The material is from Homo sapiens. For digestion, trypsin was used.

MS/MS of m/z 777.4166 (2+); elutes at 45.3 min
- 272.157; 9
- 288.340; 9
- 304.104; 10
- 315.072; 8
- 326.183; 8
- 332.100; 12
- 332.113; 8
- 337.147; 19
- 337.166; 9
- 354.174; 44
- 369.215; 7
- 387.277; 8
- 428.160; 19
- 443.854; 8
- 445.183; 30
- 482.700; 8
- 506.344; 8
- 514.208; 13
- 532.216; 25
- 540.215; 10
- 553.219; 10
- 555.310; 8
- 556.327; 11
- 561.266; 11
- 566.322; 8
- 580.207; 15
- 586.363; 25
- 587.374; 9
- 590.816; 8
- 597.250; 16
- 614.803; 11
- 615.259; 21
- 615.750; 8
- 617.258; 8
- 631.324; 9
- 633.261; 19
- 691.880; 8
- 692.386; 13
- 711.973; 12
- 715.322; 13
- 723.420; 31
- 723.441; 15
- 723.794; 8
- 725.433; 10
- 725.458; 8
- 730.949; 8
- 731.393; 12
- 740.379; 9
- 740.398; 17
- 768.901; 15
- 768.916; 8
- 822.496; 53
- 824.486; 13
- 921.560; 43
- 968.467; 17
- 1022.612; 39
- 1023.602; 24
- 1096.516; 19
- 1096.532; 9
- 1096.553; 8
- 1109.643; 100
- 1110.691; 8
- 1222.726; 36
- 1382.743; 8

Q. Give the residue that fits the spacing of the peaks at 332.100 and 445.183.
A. Peak-to-peak difference 113.083; matches leucine or isoleucine (L/I), residue mass 113.084.

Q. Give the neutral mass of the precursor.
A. 1552.819 Da, from (m/z − 1.00728) × 2.

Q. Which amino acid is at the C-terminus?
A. That is arginine (R).

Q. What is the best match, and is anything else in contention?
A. [Carbamidomethyl]-NC[Carbamidomethyl]ISTVVHQGLIR (fairly confident)

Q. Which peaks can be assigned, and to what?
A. 1109.64 -> y10, 822.50 -> y7, 921.56 -> y8, 1022.61 -> y9, 1222.73 -> y11, 723.42 -> y6, 445.18 -> b3, 532.22 -> b4, 586.36 -> y5, 615.26 -> b5-H2O, 633.26 -> b5, 1096.52 -> b9, 428.16 -> b3-NH3, 968.47 -> b8, 768.90 -> p-NH3²⁺, 692.39 -> y12²⁺ isotope, 715.32 -> b6-NH3, 514.21 -> b4-H2O, 332.10 -> b2, 304.10 -> a2, 691.88 -> y12²⁺, 315.07 -> b2-NH3, 1382.74 -> y12

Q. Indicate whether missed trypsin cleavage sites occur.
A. No missed sites.

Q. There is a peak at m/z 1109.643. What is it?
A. Ion y10 is the peak at m/z 1109.643: the last 10 residues (STVVHQGLIR), charge 1+.

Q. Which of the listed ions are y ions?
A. y5, y6, y7, y8, y9, y10, y11 and y12.